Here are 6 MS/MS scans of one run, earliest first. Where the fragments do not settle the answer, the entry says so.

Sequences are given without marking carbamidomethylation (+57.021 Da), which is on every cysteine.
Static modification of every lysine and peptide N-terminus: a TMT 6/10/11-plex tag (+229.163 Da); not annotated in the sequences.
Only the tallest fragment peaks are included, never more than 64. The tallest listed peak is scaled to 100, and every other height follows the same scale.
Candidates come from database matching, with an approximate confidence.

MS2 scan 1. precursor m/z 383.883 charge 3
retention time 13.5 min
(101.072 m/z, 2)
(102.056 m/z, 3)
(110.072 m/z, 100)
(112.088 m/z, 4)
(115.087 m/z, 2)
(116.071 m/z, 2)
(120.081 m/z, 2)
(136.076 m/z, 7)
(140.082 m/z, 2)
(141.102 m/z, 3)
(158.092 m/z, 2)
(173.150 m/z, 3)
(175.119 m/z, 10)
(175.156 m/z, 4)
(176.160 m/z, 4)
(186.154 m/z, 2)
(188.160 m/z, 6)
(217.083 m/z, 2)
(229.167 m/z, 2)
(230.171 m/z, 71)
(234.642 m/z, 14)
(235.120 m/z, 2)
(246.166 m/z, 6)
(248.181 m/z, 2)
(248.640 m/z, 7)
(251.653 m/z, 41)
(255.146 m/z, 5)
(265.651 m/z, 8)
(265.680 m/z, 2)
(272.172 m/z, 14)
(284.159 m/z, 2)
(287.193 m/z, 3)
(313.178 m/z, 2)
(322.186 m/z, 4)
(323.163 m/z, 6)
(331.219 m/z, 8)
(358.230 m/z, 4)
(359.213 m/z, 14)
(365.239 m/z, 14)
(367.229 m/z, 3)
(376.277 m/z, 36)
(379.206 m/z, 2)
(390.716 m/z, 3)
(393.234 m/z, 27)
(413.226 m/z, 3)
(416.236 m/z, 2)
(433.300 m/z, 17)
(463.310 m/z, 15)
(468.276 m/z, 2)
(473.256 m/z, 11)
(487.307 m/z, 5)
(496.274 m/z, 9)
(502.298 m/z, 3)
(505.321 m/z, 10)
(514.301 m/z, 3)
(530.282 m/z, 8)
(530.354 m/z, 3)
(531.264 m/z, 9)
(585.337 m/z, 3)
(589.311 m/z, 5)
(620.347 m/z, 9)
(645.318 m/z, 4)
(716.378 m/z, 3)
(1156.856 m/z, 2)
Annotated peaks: {"376.28": "y1 +K", "530.35": "y3 +GP", "265.68": "y3++", "287.19": "b1 +G", "416.24": "b2 +E", "473.26": "b3 +G", "102.06": "imm(E)", "230.17": "intact tag"}
Possible peptides:
1. GEGM[+15.9949]GPK: 0.35
2. anything else: 0.65

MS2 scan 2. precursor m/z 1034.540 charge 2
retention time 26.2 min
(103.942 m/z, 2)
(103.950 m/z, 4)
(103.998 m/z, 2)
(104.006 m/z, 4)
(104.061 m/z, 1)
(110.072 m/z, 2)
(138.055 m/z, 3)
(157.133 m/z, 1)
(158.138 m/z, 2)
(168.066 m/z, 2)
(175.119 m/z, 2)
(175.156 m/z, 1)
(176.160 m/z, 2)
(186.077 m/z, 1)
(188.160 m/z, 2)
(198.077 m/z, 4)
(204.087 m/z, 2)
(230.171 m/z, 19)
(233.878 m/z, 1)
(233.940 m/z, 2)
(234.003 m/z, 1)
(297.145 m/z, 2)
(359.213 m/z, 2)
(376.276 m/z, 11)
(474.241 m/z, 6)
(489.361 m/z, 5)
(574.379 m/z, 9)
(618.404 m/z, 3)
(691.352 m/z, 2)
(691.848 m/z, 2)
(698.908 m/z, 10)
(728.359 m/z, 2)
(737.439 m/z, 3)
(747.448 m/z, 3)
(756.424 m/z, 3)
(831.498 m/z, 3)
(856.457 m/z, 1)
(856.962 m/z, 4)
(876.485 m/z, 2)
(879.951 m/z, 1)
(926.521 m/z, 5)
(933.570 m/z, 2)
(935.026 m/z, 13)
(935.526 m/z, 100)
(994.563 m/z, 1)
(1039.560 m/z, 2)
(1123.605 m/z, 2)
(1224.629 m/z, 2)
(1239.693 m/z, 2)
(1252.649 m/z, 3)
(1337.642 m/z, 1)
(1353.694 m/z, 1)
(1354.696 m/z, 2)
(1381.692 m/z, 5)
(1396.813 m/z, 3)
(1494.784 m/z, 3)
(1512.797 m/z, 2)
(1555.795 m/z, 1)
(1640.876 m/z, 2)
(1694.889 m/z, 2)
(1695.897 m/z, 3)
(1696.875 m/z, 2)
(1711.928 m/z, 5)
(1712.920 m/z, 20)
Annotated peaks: none made
Possible peptides: unknown

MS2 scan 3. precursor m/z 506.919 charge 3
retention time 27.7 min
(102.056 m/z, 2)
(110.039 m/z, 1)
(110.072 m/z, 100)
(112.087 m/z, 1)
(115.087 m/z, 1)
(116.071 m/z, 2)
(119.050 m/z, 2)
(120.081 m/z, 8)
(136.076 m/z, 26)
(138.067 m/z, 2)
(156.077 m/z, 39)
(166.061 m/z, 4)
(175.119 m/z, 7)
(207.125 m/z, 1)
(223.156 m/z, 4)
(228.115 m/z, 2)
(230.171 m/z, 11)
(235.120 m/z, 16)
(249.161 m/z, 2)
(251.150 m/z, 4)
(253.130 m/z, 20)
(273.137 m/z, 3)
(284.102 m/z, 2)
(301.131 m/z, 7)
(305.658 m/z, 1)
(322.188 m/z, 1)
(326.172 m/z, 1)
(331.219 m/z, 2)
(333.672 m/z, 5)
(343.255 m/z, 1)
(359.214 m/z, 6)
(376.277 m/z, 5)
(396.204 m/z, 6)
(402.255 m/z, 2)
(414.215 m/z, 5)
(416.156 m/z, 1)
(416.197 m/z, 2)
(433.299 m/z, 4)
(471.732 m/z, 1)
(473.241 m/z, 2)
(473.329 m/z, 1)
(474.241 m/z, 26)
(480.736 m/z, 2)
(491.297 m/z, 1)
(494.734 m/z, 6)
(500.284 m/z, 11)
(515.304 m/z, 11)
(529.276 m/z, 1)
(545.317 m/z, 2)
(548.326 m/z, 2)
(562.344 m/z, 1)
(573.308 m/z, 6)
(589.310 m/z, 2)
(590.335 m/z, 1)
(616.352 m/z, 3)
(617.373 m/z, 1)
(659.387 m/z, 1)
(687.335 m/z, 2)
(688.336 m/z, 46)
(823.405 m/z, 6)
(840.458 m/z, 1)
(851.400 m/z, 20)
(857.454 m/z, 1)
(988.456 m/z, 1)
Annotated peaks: none made
Possible peptides: unknown

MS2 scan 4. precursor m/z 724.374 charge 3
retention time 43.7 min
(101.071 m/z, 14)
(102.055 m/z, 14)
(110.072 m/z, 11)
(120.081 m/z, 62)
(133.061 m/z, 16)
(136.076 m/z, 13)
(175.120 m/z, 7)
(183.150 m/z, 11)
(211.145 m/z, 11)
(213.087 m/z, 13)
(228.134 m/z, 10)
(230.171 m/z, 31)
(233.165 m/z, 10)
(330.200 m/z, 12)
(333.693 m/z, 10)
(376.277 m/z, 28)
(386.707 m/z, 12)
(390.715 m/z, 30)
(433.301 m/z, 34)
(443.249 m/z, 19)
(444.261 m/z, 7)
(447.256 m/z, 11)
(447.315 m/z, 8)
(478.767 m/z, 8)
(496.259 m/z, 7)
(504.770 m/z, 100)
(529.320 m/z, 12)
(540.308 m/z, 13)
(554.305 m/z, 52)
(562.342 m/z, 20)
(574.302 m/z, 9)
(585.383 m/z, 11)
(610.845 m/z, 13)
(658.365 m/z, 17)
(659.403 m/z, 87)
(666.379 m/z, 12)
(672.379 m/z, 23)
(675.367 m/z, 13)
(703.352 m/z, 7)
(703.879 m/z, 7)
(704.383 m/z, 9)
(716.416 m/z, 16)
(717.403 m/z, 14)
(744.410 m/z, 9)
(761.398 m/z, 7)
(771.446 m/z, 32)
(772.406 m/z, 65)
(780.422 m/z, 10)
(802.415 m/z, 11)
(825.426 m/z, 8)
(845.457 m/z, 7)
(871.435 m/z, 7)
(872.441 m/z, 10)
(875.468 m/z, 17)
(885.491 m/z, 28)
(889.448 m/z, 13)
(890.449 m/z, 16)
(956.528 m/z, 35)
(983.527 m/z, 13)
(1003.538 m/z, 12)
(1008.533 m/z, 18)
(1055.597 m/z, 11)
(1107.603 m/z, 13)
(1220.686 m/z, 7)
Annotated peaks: none made
Possible peptides: unknown

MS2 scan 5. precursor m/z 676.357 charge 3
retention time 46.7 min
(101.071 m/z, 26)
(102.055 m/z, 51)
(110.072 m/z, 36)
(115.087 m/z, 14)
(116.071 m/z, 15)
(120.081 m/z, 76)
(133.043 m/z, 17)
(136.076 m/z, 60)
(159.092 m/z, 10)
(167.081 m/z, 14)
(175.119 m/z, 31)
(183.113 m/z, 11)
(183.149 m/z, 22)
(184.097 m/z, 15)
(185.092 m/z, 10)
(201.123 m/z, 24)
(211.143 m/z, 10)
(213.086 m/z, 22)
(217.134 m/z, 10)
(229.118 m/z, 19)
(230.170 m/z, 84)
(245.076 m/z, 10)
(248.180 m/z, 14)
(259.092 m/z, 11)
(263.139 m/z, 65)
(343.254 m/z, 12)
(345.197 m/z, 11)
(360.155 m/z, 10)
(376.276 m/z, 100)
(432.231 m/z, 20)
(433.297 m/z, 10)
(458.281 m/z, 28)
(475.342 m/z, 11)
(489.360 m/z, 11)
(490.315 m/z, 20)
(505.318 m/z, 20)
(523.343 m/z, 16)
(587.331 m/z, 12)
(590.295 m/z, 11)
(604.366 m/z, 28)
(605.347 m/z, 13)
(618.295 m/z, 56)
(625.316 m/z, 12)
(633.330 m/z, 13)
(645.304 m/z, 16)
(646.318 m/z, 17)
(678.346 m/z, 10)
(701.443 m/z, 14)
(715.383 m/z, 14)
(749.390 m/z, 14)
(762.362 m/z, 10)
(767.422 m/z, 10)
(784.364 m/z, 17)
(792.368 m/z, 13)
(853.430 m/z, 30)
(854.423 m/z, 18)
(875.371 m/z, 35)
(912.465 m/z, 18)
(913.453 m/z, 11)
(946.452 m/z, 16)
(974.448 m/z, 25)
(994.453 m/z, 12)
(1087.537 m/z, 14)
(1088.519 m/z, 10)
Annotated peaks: none made
Possible peptides: no confident match

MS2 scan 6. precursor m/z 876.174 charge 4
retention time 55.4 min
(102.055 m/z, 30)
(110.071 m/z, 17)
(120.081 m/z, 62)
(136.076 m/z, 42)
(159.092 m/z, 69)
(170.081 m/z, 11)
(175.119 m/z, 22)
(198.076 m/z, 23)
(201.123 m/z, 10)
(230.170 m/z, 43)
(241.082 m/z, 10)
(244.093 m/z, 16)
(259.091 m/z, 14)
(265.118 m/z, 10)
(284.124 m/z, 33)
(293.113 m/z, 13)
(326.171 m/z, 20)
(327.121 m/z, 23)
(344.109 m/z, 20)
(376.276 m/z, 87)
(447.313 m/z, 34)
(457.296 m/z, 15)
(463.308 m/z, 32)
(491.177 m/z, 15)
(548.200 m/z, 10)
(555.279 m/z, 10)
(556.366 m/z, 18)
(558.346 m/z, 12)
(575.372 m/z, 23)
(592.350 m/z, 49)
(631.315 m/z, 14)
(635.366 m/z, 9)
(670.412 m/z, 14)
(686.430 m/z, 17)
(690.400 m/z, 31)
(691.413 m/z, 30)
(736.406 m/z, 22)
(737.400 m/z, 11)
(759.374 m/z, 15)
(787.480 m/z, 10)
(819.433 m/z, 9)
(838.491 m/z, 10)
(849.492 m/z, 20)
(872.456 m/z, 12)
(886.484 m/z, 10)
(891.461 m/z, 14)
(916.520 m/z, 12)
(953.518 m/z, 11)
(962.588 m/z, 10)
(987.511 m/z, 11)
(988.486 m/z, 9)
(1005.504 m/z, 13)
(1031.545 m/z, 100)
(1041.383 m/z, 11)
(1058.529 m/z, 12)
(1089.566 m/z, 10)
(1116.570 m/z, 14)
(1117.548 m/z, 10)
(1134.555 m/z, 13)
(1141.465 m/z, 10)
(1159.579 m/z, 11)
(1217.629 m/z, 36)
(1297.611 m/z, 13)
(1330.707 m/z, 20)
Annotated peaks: none made
Possible peptides: no confident match

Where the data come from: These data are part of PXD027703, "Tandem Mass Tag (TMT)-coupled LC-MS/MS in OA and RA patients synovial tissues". Sample organism: Homo sapiens. Quantitative proteomics comparing synovial tissue from rheumatoid arthritis and osteoarthritis patients undergoing joint replacement. Patient samples were pooled into three groups per disease, TMT-labelled, combined into one multiplex and fractionated by high pH reversed phase; each run is one fraction of the mixed sample. Recorded for this sample: run type: fraction series; material: synovial tissue; mixed groups: rheumatoid arthritis pools and osteoarthritis pools; extract: high pH reversed-phase peptide fraction. Digested with trypsin. Mass spectrometer: Q Exactive. Fragmentation method: HCD.